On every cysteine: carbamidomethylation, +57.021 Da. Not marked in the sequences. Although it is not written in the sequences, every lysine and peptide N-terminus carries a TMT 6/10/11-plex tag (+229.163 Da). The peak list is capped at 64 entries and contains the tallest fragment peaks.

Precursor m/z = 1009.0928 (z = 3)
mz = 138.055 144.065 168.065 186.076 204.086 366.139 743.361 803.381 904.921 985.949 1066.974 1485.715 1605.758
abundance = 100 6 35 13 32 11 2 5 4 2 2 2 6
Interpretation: no reliable match

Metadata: The specimen is from Bos taurus. Experimental condition: strain: Holstein; material: blood plasma. Proteins were cut into peptides with trypsin. The data come from Q Exactive Plus.